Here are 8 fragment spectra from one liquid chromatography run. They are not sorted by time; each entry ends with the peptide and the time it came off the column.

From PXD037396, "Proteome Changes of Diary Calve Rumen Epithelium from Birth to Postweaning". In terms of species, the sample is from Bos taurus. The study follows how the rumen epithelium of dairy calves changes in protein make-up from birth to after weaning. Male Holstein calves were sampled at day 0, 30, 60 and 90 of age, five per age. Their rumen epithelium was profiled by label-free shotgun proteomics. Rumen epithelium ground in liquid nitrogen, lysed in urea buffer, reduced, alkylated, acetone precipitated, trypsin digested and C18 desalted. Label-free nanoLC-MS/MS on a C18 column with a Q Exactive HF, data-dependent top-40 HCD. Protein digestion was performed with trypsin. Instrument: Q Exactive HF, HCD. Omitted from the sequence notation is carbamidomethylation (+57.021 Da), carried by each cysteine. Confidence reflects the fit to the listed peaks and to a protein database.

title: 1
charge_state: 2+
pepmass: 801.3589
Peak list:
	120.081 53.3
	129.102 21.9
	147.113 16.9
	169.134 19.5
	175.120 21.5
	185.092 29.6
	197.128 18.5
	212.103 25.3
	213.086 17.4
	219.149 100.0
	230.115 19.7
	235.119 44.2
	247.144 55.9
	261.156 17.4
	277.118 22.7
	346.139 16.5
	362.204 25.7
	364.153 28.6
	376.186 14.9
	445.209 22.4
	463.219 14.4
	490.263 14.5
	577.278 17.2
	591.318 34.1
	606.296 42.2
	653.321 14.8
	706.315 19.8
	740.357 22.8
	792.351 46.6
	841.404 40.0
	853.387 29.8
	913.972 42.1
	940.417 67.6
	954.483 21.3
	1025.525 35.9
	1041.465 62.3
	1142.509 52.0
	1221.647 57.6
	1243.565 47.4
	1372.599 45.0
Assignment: QTETTTSFEELCR
P(correct): 99%
Lower-ranked matches: none close
Annotated peaks:
* 120.08 = Imm-F
* 175.12 = y(1)+
* 212.10 = b(2)-H2O+
* 213.09 = b(2)-NH3+
* 230.12 = b(2)+
* 577.28 = y(4)+
* 706.32 = y(5)+
* 792.35 = p-H2O++
* 853.39 = y(6)+
* 940.42 = y(7)+
* 1041.47 = y(8)+
* 1142.51 = y(9)+
* 1243.57 = y(10)+
* 1372.60 = y(11)+
Further peaks fit a co-eluting peptide: VFESLPHENKPVALTSYQTNK/3 at m/z 801.42, with y(1)+ 147.11, b(2)+ 247.14, y(2)+ 261.16, y(3)+ 362.20, b(3)+ 376.19, b(4)+ 463.22, y(4)+ 490.26, y(5)+ 653.32, y(6)+ 740.36, y(7)+ 841.40, y(8)+ 954.48, y(9)+ 1025.53, y(11)+ 1221.65
Recorded at 29.7 min

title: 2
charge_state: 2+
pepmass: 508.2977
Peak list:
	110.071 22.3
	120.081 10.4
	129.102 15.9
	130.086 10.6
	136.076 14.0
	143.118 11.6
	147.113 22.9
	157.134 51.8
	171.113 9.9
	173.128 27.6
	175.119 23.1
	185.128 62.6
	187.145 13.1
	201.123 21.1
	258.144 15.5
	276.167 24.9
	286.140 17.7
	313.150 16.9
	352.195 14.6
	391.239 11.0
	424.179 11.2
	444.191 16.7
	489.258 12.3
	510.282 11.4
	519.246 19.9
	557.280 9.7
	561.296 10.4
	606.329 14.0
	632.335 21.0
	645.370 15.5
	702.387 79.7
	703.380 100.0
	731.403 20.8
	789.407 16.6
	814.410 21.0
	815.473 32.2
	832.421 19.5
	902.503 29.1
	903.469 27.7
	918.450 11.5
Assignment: LSIGTQQIR
P(correct): 99%
Lower-ranked matches: none close
Annotated peaks:
* 173.13 = a(2)+
* 175.12 = y(1)+
* 201.12 = b(2)+
* 258.14 = internal SIG
* 645.37 = y(5)+
* 702.39 = y(6)+
* 815.47 = y(7)+
* 902.50 = y(8)+
Recorded at 25.3 min

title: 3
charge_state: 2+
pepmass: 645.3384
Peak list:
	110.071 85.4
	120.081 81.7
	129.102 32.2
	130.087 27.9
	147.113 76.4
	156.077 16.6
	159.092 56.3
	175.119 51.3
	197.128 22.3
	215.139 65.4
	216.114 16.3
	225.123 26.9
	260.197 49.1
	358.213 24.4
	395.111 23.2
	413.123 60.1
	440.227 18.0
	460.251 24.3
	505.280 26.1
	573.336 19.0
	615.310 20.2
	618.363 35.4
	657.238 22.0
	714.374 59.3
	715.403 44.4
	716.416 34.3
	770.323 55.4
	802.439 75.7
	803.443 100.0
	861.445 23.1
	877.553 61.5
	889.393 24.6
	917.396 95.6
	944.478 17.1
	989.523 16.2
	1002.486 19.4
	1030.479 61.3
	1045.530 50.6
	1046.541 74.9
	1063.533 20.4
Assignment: CDHPFLFLIK
P(correct): 99%
Lower-ranked matches: none close
Annotated peaks:
* 110.07 = Imm-H
* 120.08 = Imm-F
* 129.10 = y(1)-H2O+
* 130.09 = y(1)-NH3+
* 147.11 = y(1)+
* 260.20 = y(2)+
* 358.21 = internal PFL
* 395.11 = b(3)-H2O+
* 413.12 = b(3)+
* 505.28 = internal PFLF
* 618.36 = internal PFLFL
* 657.24 = b(5)+
* 770.32 = b(6)+
* 877.55 = y(7)+
* 917.40 = b(7)+
* 1002.49 = a(8)+
* 1030.48 = b(8)+
Recorded at 50.8 min

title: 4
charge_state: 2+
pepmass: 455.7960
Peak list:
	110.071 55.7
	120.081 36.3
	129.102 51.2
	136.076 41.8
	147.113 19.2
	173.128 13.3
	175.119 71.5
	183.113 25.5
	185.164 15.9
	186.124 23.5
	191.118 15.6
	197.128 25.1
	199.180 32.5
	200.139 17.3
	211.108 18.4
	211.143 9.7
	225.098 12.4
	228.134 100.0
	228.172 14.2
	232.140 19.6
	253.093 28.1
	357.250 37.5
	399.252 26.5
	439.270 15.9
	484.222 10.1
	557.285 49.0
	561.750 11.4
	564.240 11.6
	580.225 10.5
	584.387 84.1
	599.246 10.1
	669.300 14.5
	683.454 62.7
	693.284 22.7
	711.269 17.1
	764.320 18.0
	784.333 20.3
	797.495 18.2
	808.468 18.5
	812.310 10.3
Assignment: LNVKPLAR
P(correct): 98%
Lower-ranked matches: none close
Annotated peaks:
* 175.12 = y(1)+
* 200.14 = a(2)+
* 211.11 = b(2)-NH3+
* 228.13 = b(2)+
* 399.25 = y(7)++
* 439.27 = y(4)-NH3+
* 584.39 = y(5)+
* 683.45 = y(6)+
* 797.50 = y(7)+
Recorded at 14.9 min

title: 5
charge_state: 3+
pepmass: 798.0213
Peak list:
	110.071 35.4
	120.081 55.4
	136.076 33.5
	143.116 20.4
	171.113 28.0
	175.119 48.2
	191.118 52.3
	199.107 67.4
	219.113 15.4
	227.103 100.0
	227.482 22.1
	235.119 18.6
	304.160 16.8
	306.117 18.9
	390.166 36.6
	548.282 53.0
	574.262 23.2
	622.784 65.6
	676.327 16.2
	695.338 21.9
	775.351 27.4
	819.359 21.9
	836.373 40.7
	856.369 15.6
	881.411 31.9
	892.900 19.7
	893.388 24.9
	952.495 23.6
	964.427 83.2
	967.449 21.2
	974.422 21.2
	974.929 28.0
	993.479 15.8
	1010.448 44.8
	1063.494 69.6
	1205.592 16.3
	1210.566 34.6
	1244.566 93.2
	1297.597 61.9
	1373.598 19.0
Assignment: AFPEYFTYEPHEADATQGYR
P(correct): 99%
Lower-ranked matches: none close
Annotated peaks:
* 110.07 = Imm-H
* 120.08 = Imm-F
* 136.08 = Imm-Y
* 175.12 = y(1)+
* 191.12 = a(2)+
* 199.11 = internal PE-CO
* 219.11 = b(2)+
* 227.10 = internal PE
* 235.12 = internal PH
* 390.17 = internal PEY
* 574.26 = y(10)++
* 622.78 = y(11)++
* 695.34 = y(6)+
* 819.36 = y(14)++
* 881.41 = y(8)+
* 892.90 = y(15)++
* 974.42 = y(16)++
* 974.93 = y(16)++ iso1
* 1010.45 = y(9)+
* 1244.57 = y(11)+
* 1373.60 = y(12)+
Further peaks fit a co-eluting peptide: GLQSFVQCQPFER/2 at m/z 798.39, with b(2)+ 171.11, y(2)+ 304.16, y(4)+ 548.28, y(6)+ 836.37, y(7)+ 964.43, y(8)+ 1063.49, y(9)+ 1210.57, y(10)+ 1297.60
Recorded at 42.6 min

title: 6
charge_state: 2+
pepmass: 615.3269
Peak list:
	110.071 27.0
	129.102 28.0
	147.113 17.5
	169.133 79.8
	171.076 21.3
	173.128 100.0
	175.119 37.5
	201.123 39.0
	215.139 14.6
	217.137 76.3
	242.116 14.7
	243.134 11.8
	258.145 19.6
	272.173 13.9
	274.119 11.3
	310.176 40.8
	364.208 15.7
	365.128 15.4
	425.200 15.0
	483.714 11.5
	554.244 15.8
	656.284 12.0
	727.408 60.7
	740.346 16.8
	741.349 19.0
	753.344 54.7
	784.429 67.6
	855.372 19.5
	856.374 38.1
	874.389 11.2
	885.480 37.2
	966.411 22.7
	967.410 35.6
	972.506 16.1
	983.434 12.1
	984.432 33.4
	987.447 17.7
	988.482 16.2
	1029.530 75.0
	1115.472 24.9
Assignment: SLGSTGPSGTLPR
P(correct): 99%
Lower-ranked matches: none close
Annotated peaks:
* 173.13 = a(2)+
* 175.12 = y(1)+
* 201.12 = b(2)+
* 242.12 = internal GPS
* 258.15 = b(3)+
* 272.17 = y(2)+
* 364.21 = y(7)++
* 727.41 = y(7)+
* 784.43 = y(8)+
* 885.48 = y(9)+
* 972.51 = y(10)+
* 1029.53 = y(11)+
Further peaks fit a co-eluting peptide: IMQDSVEDYK/2 at m/z 614.28, with y(1)+ 147.11, y(2)+ 310.18, y(3)+ 425.20, y(4)+ 554.24, y(6)+ 740.35, y(7)+ 855.37, y(8)+ 983.43
Recorded at 20.5 min

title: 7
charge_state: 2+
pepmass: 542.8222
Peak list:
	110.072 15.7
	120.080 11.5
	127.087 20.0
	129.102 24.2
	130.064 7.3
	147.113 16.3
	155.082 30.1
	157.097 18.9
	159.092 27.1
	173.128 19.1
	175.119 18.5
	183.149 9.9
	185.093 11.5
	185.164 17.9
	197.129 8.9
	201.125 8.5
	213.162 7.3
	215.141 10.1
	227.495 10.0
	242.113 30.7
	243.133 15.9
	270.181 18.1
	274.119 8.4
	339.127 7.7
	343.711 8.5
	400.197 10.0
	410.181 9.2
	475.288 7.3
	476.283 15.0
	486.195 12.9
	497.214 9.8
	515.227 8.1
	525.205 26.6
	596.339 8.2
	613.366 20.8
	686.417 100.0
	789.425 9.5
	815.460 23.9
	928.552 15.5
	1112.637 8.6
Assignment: GVLEPLTSLR
P(correct): 99%
Lower-ranked matches: none close
Annotated peaks:
* 129.10 = a(2)+
* 157.10 = b(2)+
* 175.12 = y(1)+
* 270.18 = b(3)+
* 343.71 = y(6)++
* 476.28 = y(4)+
* 686.42 = y(6)+
* 815.46 = y(7)+
* 928.55 = y(8)+
Recorded at 42.9 min

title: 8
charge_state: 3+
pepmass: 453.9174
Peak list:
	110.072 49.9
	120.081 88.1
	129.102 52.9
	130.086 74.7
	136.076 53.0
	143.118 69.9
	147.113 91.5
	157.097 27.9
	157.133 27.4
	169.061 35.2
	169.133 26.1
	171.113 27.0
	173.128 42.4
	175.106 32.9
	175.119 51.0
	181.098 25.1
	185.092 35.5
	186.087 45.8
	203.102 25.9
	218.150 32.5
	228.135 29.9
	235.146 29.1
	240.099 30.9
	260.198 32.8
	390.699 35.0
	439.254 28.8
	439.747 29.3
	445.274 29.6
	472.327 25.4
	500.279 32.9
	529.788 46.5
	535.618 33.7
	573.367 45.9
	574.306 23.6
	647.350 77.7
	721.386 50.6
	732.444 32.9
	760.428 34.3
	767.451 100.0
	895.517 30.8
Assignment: TTVYQGHTALLR
P(correct): 99%
Lower-ranked matches: none close
Annotated peaks:
* 110.07 = Imm-H
* 136.08 = Imm-Y
* 175.11 = a(2)+
* 175.12 = y(1)+
* 185.09 = b(2)-H2O+
* 203.10 = b(2)+
* 439.25 = y(8)-H2O++
* 439.75 = y(8)-NH3++
* 472.33 = y(4)+
* 529.79 = y(9)++
* 573.37 = y(5)+
* 767.45 = y(7)+
* 895.52 = y(8)+
Recorded at 21.1 min